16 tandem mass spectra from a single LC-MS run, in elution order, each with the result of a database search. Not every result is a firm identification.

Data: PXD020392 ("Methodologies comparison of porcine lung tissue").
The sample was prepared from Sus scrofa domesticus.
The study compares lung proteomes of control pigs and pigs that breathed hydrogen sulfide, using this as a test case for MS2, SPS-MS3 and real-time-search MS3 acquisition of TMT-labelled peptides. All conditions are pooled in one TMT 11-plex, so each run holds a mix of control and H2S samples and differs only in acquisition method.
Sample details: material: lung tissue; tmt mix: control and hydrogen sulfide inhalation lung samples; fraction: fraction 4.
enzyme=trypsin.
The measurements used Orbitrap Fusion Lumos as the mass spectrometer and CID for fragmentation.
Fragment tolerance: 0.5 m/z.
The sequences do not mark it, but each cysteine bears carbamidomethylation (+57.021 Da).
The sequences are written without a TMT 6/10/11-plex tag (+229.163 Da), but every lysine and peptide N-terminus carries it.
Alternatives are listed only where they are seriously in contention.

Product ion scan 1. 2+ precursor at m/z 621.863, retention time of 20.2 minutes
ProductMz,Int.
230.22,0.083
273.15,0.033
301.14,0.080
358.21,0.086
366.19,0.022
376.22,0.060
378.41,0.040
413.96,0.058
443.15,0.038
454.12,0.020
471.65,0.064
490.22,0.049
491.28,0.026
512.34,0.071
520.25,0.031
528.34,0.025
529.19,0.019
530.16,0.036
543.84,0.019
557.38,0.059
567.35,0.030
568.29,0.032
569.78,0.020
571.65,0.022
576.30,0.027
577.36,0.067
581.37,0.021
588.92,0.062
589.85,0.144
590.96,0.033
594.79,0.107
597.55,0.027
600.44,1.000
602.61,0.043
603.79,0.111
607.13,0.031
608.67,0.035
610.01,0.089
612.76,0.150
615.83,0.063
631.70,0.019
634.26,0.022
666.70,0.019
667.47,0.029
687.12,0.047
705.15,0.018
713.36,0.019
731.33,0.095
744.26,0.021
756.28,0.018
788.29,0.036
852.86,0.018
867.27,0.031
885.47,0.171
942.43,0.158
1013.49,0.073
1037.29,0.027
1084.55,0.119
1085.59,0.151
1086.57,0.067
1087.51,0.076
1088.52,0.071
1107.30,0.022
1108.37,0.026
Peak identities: 376.22 y1, 520.25 y3, 577.36 y4, 634.26 y5, 731.33 y6, 366.19 y6++, 885.47 y8, 942.43 y9, 301.14 b1, 358.21 b2, 512.34 b4, 713.36 y6-H2O, 273.15 a1, 612.76 precursor-H2O++
ID: AGPGPGGGSK
Probability: 0.99

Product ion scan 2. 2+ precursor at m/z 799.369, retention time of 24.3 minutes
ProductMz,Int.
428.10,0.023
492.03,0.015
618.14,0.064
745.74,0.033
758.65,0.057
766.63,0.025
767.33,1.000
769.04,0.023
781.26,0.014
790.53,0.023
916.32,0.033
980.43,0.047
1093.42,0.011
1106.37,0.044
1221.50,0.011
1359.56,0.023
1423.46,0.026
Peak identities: 618.14 y5, 1106.37 y10, 1221.50 y11, 492.03 b2, 980.43 b7, 1093.42 b8, 1423.46 b11, 916.32 y8-H2O, 790.53 precursor-H2O++
ID: M[Oxidation]DATSNDITNDR
Probability: 0.90

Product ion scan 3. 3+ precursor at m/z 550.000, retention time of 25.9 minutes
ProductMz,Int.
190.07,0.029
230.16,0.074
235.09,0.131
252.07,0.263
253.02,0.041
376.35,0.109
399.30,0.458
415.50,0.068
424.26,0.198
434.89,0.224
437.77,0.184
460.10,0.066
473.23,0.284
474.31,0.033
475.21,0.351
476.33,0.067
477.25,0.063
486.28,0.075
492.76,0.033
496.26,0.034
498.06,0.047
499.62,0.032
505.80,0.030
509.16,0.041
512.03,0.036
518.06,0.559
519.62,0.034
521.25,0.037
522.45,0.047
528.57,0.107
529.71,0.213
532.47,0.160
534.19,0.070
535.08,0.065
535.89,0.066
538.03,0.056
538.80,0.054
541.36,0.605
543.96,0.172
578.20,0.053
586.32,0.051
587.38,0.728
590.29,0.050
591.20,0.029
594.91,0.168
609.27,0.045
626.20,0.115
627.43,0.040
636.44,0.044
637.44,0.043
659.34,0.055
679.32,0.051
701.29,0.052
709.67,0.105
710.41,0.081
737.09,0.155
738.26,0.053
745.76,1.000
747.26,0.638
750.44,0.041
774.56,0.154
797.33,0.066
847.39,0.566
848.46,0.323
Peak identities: 376.35 y1, 475.21 y2, 590.29 y3, 774.56 y5, 594.91 y7++, 437.77 b4++, 529.71 b6++, 587.38 b7++, 476.33 y2 13C
ID: TEGKPSDVK
Probability: 0.99

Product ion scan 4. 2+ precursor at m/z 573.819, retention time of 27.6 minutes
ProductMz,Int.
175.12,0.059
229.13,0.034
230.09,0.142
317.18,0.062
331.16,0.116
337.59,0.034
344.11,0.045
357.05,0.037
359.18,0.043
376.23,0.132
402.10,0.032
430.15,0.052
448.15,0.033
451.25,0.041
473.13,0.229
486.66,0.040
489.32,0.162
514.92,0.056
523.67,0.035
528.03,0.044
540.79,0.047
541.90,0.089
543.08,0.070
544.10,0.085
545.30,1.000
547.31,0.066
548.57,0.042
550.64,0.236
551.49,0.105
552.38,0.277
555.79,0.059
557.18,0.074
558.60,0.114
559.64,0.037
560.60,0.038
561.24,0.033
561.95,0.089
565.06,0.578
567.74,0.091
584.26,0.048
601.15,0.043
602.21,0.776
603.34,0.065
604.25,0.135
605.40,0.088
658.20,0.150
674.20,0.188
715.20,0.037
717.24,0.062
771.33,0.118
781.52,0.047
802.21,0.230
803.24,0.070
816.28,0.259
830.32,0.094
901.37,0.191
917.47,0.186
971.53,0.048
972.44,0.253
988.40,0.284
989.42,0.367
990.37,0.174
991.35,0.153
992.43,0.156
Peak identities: 175.12 y1, 473.13 y4, 602.21 y5, 717.24 y6, 359.18 y6++, 830.32 y7, 317.18 b1, 430.15 b2, 545.30 b3, 674.20 b4, 802.21 b5, 901.37 b6, 972.44 b7, 584.26 y5-H2O, 402.10 a2, 565.06 precursor-H2O++, 603.34 y5 13C, 803.24 b5 13C
ID: SLDEQVAR
Probability: 0.99

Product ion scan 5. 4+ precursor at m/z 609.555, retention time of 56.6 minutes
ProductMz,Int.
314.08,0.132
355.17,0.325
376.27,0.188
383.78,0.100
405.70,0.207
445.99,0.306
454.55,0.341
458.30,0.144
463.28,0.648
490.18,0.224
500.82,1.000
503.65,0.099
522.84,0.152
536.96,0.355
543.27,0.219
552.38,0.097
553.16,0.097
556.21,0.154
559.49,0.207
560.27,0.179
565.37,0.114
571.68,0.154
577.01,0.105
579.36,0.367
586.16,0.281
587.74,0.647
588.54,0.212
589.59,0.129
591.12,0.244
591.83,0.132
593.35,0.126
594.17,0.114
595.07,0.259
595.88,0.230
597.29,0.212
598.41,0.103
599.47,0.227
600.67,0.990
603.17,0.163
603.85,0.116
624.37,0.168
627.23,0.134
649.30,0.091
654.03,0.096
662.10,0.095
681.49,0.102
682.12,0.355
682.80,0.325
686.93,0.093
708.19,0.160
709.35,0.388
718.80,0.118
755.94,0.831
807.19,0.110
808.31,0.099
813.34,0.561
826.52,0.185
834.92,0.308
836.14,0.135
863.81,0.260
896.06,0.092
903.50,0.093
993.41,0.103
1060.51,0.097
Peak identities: 376.27 y1, 490.18 y2, 627.23 y3, 903.50 y5, 500.82 y6++, 565.37 y7++, 682.12 y9++, 755.94 y10++, 813.34 y11++, 863.81 y12++, 458.30 b2, 595.07 b3, 355.17 b4++, 405.70 b5++, 463.28 b6++, 709.35 b4 or b10-H2O++
ID: LDHNTDFFSEPFEHNK
Probability: 0.99

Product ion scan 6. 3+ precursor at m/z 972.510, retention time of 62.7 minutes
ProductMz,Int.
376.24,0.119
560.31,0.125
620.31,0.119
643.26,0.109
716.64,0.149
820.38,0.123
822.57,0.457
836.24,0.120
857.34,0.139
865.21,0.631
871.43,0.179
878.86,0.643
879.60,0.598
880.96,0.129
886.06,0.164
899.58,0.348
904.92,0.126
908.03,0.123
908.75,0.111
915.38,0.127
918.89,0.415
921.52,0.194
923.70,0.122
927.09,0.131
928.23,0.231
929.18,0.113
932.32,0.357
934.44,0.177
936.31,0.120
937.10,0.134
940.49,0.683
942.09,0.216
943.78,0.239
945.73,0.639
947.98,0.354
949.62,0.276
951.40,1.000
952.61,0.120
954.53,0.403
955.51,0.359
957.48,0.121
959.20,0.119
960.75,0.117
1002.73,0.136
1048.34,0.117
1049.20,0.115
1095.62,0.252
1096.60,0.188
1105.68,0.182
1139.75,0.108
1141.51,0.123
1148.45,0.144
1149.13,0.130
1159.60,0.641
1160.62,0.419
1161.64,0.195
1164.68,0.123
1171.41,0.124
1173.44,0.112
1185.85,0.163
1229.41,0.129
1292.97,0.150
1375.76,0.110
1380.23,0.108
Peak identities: 376.24 y1, 620.31 y3, 820.38 y5, 1159.60 y8, 923.70 y15++, 1141.51 b8, 822.57 b13++, 878.86 b14++, 1148.45 b19++, 1139.75 b19-H2O++, 1160.62 y8 13C
ID: EREEEAPAYQGPGIPELLSPM[Oxidation]K
Probability: 0.90

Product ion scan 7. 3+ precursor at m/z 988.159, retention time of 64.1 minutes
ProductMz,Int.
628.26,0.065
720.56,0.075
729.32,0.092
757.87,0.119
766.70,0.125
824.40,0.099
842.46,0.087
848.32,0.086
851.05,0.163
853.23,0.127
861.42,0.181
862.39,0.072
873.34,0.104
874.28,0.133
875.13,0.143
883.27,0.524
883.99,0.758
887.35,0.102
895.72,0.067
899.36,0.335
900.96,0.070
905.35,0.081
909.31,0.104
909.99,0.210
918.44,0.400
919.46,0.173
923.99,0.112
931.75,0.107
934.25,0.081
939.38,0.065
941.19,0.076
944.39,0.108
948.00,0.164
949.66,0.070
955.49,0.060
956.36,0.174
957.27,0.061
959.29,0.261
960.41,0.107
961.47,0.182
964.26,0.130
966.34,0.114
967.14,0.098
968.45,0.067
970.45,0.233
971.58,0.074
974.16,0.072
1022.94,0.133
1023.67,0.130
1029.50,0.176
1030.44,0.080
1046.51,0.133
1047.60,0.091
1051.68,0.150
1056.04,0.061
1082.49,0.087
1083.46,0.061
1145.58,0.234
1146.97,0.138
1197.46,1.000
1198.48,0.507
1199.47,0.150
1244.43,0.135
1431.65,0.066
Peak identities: 861.42 y6, 918.44 y7, 1046.51 y8, 1145.58 y9, 883.27 y14++, 941.19 y15++, 853.23 b5, 1082.49 b7, 1197.46 b8, 1431.65 b10, 909.31 b13++, 1022.94 b15++, 1051.68 b16++, 1029.50 y8-NH3, 939.38 a6, 766.70 b11++ or y12++, 862.39 y6 13C, 919.46 y7 13C, 1030.44 y8-NH3 13C, 1047.60 y8 13C, 1083.46 b7 13C, 1198.48 b8 13C
ID: YTLMDNDDPHTWVVQGPTGETK
Probability: 0.99

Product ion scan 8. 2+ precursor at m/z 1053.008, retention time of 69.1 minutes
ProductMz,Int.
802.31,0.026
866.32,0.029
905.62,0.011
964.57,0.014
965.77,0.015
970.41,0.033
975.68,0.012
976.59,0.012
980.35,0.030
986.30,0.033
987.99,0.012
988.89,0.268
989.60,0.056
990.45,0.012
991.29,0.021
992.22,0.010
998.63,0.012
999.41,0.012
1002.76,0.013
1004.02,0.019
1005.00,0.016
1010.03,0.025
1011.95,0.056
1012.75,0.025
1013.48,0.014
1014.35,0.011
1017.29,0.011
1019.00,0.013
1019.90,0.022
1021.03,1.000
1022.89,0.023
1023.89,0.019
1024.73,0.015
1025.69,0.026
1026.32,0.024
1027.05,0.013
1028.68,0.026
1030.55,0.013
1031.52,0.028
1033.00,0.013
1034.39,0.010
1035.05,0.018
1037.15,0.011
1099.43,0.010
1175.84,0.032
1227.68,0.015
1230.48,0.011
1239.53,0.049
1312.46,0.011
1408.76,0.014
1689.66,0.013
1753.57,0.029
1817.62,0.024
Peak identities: 1239.53 y10, 866.32 b6, 1817.62 b14
ID: M[Oxidation]LSSSDAITQEFM[Oxidation]DLR
Probability: 0.60

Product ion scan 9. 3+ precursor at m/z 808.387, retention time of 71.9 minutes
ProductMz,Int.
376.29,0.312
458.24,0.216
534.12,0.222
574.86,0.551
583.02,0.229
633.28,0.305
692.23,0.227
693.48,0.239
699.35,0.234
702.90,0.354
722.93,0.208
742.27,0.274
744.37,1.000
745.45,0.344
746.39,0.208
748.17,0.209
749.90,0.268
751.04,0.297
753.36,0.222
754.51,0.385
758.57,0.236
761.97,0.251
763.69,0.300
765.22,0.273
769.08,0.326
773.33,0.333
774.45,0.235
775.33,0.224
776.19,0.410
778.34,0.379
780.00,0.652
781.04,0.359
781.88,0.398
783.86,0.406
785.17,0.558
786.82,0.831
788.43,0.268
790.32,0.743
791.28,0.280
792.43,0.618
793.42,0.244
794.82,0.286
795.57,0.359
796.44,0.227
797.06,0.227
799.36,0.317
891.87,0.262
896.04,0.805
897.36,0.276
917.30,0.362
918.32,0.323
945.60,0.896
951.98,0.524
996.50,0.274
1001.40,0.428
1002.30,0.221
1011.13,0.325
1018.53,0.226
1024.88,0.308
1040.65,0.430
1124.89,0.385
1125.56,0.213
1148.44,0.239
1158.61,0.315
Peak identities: 534.12 y4, 633.28 y5, 917.30 y8, 1018.53 y9, 1148.44 b8, 896.04 b14++, 945.60 b15++, 1011.13 b16++, 1124.89 b18++
ID: WEEAM[Oxidation]ANAQETGNLVMDIR
Probability: 0.90

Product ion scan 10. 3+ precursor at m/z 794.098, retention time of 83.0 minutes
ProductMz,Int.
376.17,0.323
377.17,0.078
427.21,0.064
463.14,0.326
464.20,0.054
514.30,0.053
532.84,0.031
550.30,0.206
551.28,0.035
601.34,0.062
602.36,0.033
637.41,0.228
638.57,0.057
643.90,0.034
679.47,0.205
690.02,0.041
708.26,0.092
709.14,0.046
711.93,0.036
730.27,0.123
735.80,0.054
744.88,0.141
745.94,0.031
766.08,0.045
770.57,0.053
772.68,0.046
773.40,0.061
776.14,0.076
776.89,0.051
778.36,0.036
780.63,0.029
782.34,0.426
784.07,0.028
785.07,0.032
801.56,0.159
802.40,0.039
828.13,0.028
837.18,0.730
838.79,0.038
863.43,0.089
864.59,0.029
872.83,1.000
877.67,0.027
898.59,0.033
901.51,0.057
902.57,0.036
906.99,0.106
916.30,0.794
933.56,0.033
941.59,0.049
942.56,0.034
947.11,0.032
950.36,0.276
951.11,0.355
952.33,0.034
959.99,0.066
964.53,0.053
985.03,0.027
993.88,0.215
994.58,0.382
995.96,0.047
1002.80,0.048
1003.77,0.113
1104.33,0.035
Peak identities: 376.17 y1, 463.14 y2, 550.30 y3, 637.41 y4, 708.26 y5, 679.47 b12++, 744.88 b13++, 801.56 b14++, 837.18 b15++, 872.83 b16++, 916.30 b17++, 863.43 b16-H2O++, 906.99 b17-H2O++, 950.36 b18-H2O++, 993.88 b19-H2O++, 377.17 y1 13C, 464.20 y2 13C, 551.28 y3 13C, 638.57 y4 13C, 709.14 y5 13C
ID: SSPSGSQALLEAMLAASSSK
Probability: 0.90

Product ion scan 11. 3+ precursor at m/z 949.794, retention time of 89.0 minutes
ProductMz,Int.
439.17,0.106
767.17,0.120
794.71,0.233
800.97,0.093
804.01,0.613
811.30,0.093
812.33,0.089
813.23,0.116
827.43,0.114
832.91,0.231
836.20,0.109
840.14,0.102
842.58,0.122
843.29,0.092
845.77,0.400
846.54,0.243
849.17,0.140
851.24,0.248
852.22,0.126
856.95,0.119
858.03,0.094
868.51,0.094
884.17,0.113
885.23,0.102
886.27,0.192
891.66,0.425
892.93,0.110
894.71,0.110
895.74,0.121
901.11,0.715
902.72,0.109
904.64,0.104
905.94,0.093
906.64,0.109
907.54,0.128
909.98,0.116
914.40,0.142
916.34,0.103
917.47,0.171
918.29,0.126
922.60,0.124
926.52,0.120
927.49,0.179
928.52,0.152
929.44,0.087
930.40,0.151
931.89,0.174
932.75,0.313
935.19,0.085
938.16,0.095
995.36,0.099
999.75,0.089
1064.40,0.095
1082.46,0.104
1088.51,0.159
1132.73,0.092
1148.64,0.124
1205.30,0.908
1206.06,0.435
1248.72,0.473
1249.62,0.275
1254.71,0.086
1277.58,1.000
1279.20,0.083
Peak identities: 439.17 y4, 836.20 y7, 907.54 y8, 856.95 b14++, 914.40 b15++, 1148.64 b19++, 1205.30 b20++, 1248.72 b21++, 1277.58 b22++
ID: GVEIEGPLSAETNWDIAHM[Oxidation]ISGFE
Probability: 0.90

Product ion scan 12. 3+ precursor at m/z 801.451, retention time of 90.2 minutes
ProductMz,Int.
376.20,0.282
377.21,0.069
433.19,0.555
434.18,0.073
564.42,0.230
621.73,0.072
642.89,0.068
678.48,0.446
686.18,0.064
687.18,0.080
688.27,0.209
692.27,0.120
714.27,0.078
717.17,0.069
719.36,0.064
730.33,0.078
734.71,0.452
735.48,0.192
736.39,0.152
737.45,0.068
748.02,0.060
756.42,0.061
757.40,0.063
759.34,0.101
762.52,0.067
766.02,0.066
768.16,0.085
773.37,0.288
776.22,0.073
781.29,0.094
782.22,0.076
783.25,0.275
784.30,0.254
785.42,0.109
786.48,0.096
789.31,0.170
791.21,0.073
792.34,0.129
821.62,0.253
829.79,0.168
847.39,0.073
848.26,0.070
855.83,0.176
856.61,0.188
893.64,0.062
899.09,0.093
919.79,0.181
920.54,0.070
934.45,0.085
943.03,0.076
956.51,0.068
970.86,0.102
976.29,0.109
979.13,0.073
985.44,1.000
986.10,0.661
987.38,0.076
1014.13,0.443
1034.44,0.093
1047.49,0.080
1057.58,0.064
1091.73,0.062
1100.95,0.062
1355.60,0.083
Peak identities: 376.20 y1, 433.19 y2, 564.42 y3, 692.27 y4, 821.62 y5, 934.45 y6, 1047.49 y7, 714.27 b4, 956.51 b6, 1057.58 b7, 621.73 b9++, 1355.60 b10, 678.48 b10++, 734.71 b11++, 855.83 b13++, 919.79 b14++, 985.44 b15++, 1014.13 b16++, 377.21 y1 13C, 434.18 y2 13C
ID: LEELNQTGQILLEQMGK
Probability: 0.90

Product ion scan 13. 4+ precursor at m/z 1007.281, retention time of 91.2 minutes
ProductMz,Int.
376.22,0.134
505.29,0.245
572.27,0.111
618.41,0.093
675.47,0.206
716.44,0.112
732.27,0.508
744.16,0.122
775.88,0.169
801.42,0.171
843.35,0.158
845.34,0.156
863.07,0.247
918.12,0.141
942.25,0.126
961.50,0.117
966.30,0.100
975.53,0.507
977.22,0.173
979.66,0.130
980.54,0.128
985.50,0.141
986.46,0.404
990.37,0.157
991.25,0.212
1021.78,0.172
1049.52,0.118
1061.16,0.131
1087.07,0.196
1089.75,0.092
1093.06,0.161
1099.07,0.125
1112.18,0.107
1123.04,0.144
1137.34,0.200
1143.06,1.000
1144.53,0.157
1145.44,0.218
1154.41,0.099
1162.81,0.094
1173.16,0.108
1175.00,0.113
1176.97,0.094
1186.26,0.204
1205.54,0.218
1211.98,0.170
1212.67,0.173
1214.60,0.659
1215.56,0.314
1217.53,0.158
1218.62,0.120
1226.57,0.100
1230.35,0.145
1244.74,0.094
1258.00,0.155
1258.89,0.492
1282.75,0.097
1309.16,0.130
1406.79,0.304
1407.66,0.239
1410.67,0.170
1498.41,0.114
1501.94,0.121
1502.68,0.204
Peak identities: 376.22 y1, 505.29 y2, 618.41 y3, 675.47 y4, 732.27 y5, 845.34 y6, 1144.53 y8, 1143.06 y20++, 1186.26 y21++, 1258.00 y23++, 1309.16 y24++, 1406.79 y26++, 843.35 b6, 1214.60 b10, 1410.67 b12, 977.22 b18++, 1211.98 b23++, 986.46 a8
ID: EGSLQVGNEAPVTGSSPLGATQLDTDGALWLGGLEK
Probability: 0.90

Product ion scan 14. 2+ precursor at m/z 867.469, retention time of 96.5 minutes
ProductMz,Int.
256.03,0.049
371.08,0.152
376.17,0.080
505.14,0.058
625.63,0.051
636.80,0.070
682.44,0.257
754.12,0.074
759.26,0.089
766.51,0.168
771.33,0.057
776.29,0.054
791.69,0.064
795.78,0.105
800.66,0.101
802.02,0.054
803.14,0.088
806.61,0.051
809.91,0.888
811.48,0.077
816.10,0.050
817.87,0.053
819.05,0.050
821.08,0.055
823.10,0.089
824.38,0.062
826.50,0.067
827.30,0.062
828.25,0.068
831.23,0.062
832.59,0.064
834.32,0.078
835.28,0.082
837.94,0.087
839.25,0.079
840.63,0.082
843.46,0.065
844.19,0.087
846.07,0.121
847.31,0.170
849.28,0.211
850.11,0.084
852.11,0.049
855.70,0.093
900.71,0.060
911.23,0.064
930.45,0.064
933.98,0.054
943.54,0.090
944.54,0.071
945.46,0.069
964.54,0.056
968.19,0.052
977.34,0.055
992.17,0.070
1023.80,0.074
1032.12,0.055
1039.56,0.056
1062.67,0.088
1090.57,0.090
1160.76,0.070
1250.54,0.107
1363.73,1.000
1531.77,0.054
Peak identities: 371.08 y4, 943.54 y9, 977.34 b7, 1250.54 b9, 1363.73 b10, 1531.77 b12, 256.03 y3-H2O, 1062.67 a8, 1090.57 y10 or b8
ID: LITSFGELCLPASP
Probability: 0.90

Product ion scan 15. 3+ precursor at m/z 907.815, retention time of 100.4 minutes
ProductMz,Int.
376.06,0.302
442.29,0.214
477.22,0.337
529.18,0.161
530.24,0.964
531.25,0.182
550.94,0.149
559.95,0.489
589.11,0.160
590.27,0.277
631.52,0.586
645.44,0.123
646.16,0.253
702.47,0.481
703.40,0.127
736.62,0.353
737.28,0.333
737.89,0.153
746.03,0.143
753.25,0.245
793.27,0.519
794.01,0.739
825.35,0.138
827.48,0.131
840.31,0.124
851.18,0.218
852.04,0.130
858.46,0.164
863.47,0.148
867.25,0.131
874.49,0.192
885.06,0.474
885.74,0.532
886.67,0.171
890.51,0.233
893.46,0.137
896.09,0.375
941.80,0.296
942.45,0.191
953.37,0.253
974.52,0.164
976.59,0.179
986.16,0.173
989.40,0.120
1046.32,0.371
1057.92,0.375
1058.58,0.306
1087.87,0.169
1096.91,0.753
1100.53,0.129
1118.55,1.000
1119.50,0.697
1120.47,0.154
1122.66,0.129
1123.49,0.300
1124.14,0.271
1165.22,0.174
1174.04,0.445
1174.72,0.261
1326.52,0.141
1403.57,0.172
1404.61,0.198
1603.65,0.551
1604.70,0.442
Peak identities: 376.06 y1, 530.24 y3, 631.52 y4, 874.49 y6, 1118.55 y8, 867.25 y14++, 529.18 b2, 989.40 b6, 1403.57 b10, 702.47 b10++, 746.03 b11++, 851.18 b13++, 953.37 b15++, 1046.32 b16++, 1174.04 b19++, 559.95 y8++ or b7++, 793.27 b12-H2O++ or y13-H2O++, 1096.91 y18++ or b17++, 1100.53 y8-H2O or b7-H2O, 1603.65 b12 or y13, 531.25 y3 13C, 1119.50 y8 13C
ID: WLPAEYEDGLSLPFGWTPGK
Probability: 0.90

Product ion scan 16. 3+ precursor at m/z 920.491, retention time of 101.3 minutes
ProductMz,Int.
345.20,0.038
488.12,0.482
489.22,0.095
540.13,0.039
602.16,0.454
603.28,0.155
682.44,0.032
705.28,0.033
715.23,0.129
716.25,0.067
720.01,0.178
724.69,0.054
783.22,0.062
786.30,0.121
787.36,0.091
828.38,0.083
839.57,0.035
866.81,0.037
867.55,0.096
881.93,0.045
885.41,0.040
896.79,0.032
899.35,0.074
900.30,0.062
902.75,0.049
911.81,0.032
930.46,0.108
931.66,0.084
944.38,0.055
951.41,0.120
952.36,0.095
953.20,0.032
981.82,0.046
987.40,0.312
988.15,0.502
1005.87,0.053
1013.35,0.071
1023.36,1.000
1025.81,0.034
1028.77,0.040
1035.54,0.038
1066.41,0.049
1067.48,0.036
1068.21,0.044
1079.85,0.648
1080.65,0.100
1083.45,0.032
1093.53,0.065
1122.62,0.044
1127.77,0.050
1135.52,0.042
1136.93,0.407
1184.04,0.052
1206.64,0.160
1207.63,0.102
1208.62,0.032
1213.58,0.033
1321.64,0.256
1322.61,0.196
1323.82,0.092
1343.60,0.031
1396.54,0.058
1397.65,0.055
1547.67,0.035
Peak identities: 488.12 y4, 602.16 y5, 715.23 y6, 786.30 y7, 899.35 y8, 1213.58 y10, 720.01 y12++, 682.44 b4, 930.46 b6, 1093.53 b7, 1206.64 b8, 1321.64 b9, 866.81 b12++, 987.40 b14++, 1023.36 b15++, 1079.85 b16++, 1136.93 b17++, 1135.52 y19-H2O++, 489.22 y4 13C, 603.28 y5 13C, 716.25 y6 13C, 1207.63 b8 13C, 1322.61 b9 13C
ID: IEPLTFYLDPQWQLALNPSER
Probability: 0.99